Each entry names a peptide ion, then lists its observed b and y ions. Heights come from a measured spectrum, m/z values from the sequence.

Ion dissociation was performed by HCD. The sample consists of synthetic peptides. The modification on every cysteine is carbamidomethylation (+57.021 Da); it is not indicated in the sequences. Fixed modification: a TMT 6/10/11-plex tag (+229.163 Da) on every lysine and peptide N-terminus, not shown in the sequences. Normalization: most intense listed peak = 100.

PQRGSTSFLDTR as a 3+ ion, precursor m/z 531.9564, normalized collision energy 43
1) (175.119,18) [y(1)]
2) (276.167,100) [y(2)]
3) (306.195,3) [b(3)^2+]
4) (391.194,2) [y(3)]
5) (428.746,1) [b(6)^2+]
6) (455.282,4) [b(2)]
7) (472.262,7) [b(7)^2+]
8) (504.278,2) [y(4)]
9) (545.796,6) [b(8)^2+]
10) (602.338,2) [b(9)^2+]
11) (659.851,8) [b(10)^2+]
12) (738.378,3) [y(6)]
13) (983.479,1) [y(9)]
14) (1090.584,1) [b(8)]

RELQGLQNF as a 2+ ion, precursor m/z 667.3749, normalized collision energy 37
1) (166.086,25) [y(1)]
2) (280.129,17) [y(2)]
3) (378.732,20) [b(4)^2+]
4) (386.271,15) [b(1)]
5) (407.243,57) [b(5)^2+]
6) (463.785,47) [b(6)^2+]
7) (515.314,14) [b(2)]
8) (527.814,100) [b(7)^2+]
9) (584.835,64) [b(8)^2+]
10) (628.398,16) [b(3)]
11) (756.457,19) [b(4)]
12) (813.478,57) [b(5)]
13) (926.562,64) [b(6)]
14) (1054.621,38) [b(7)]
15) (1168.664,9) [b(8)]

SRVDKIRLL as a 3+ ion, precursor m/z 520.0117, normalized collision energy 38
1) (344.203,75) [b(4)^2+]
2) (436.318,100) [y(5)^2+]
3) (687.399,50) [b(4)]
4) (871.629,25) [y(5)]

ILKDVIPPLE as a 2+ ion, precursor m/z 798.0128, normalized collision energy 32
1) (261.145,2) [y(2)]
2) (343.254,2) [b(1)]
3) (358.197,10) [y(3)]
4) (455.250,100) [y(4)]
5) (456.338,1) [b(2)]
6) (514.349,26) [b(5)^2+]
7) (568.334,1) [y(5)]
8) (570.891,61) [b(6)^2+]
9) (619.418,19) [b(7)^2+]
10) (667.944,2) [b(8)^2+]
11) (724.486,6) [b(9)^2+]
12) (813.596,2) [b(3)]
13) (928.623,17) [b(4)]
14) (1027.692,32) [b(5)]
15) (1140.776,64) [b(6)]

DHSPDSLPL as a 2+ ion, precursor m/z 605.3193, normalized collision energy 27
1) (229.155,100) [y(2)]
2) (342.239,2) [y(3)]
3) (391.188,5) [b(5)^2+]
4) (434.704,21) [b(6)^2+]
5) (491.246,16) [b(7)^2+]
6) (539.772,5) [b(8)^2+]
7) (569.288,6) [b(3)]
8) (641.350,1) [y(6)]
9) (781.368,4) [b(5)]
10) (868.400,5) [b(6)]
11) (981.484,50) [b(7)]

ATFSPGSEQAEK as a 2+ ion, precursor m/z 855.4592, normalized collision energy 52
1) (301.207,100) [b(1)]
2) (376.276,24) [y(1)]
3) (402.255,74) [b(2)]
4) (505.318,10) [y(2)]
5) (549.323,23) [b(3)]
6) (576.355,8) [y(3)]
7) (636.355,13) [b(4)]
8) (704.414,2) [y(4)]
9) (790.430,2) [b(6)]
10) (877.462,2) [b(7)]

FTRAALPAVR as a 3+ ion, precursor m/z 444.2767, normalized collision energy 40
1) (175.119,100) [y(1)]
2) (221.642,10) [y(4)^2+]
3) (274.187,7) [y(2)]
4) (317.697,15) [b(3)^2+]
5) (345.224,15) [y(3)]
6) (353.216,6) [b(4)^2+]
7) (377.239,15) [b(1)]
8) (388.734,18) [b(5)^2+]
9) (427.272,3) [y(8)^2+]
10) (442.277,62) [y(4)]
11) (445.276,34) [b(6)^2+]
12) (477.796,3) [y(9)^2+]
13) (478.286,12) [b(2)]
14) (493.803,24) [b(7)^2+]
15) (529.321,15) [b(8)^2+]
16) (555.361,12) [y(5)]
17) (626.398,13) [y(6)]
18) (634.387,2) [b(3)]
19) (697.436,19) [y(7)]
20) (705.424,4) [b(4)]
21) (776.462,4) [b(5)]
22) (889.546,7) [b(6)]
23) (986.598,1) [b(7)]
24) (1057.636,3) [b(8)]

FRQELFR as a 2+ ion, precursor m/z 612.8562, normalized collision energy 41
1) (175.119,100) [y(1)]
2) (322.187,8) [y(2)]
3) (377.239,10) [b(1)]
4) (395.724,26) [b(4)^2+]
5) (424.741,2) [y(6)^2+]
6) (435.271,21) [y(3)]
7) (452.266,7) [b(5)^2+]
8) (525.800,6) [b(6)^2+]
9) (533.340,14) [b(2)]
10) (564.314,6) [y(4)]
11) (661.398,4) [b(3)]
12) (692.373,14) [y(5)]
13) (790.441,20) [b(4)]
14) (903.525,8) [b(5)]

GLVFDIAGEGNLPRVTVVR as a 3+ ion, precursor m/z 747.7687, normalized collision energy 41
1) (175.119,70) [y(1)]
2) (274.187,5) [y(2)]
3) (287.192,25) [b(1)]
4) (365.240,3) [y(6)^2+]
5) (400.276,48) [b(2)]
6) (413.767,9) [y(7)^2+]
7) (474.303,11) [y(4)]
8) (499.344,52) [b(3)]
9) (555.841,29) [y(10)^2+]
10) (573.372,9) [y(5)]
11) (646.413,14) [b(4)]
12) (648.873,4) [y(12)^2+]
13) (684.391,8) [y(13)^2+]
14) (740.933,43) [y(14)^2+]
15) (761.440,100) [b(5)]
16) (798.447,6) [y(15)^2+]
17) (871.981,8) [y(16)^2+]
18) (874.524,13) [b(6)]
19) (921.515,8) [y(17)^2+]
20) (935.025,4) [b(16)^2+]
21) (945.561,9) [b(7)]
22) (984.559,4) [b(17)^2+]
23) (1002.582,5) [b(8)]
24) (1034.094,4) [b(18)^2+]
25) (1131.625,3) [b(9)]

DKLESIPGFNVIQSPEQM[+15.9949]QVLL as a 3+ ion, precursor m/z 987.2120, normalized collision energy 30
1) (245.186,7) [y(2)]
2) (345.197,7) [b(1)]
3) (472.313,2) [y(4)]
4) (472.794,6) [b(4)^2+]
5) (516.310,21) [b(5)^2+]
6) (572.853,66) [b(6)^2+]
7) (649.890,6) [b(8)^2+]
8) (723.424,19) [b(9)^2+]
9) (780.445,58) [b(10)^2+]
10) (829.980,100) [b(11)^2+]
11) (886.522,70) [b(12)^2+]
12) (944.582,3) [b(4)]
13) (950.551,80) [b(13)^2+]
14) (973.502,5) [y(8)]
15) (994.067,60) [b(14)^2+]
16) (1031.614,5) [b(5)]
17) (1060.534,5) [y(9)]
18) (1107.115,11) [b(16)^2+]
19) (1144.698,32) [b(6)]
20) (1171.144,10) [b(17)^2+]
21) (1308.691,4) [b(19)^2+]
22) (1445.840,3) [b(9)]
23) (1772.036,3) [b(12)]

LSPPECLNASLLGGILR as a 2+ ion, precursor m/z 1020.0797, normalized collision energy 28
1) (175.119,8) [y(1)]
2) (343.254,56) [b(1)]
3) (430.286,100) [b(2)]
4) (515.330,7) [y(5)]
5) (527.339,3) [b(3)]
6) (628.414,5) [y(6)]
7) (753.434,10) [b(5)]
8) (756.914,3) [y(14)^2+]
9) (805.440,92) [y(15)^2+]
10) (828.530,4) [y(8)]
11) (848.956,19) [y(16)^2+]
12) (899.567,3) [y(9)]
13) (913.465,2) [b(6)]
14) (1013.610,6) [y(10)]
15) (1026.549,5) [b(7)]
16) (1126.694,4) [y(11)]
17) (1211.629,3) [b(9)]
18) (1286.725,10) [y(12)]
19) (1411.745,3) [b(11)]
20) (1415.767,3) [y(13)]
21) (1512.820,9) [y(14)]
22) (1524.829,5) [b(12)]
23) (1609.873,37) [y(15)]
24) (1696.905,17) [y(16)]

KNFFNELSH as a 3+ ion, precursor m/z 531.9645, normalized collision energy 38
1) (156.077,100) [y(1)]
2) (243.109,25) [y(2)]
3) (294.218,3) [b(1)^2+]
4) (351.239,8) [b(2)^2+]
5) (356.193,2) [y(3)]
6) (424.773,19) [b(3)^2+]
7) (498.308,20) [b(4)^2+]
8) (555.329,55) [b(5)^2+]
9) (587.428,2) [b(1)]
10) (619.850,66) [b(6)^2+]
11) (676.392,10) [b(7)^2+]
12) (701.471,1) [b(2)]
13) (719.908,4) [b(8)^2+]
14) (848.539,1) [b(3)]
15) (1109.651,1) [b(5)]
16) (1238.693,1) [b(6)]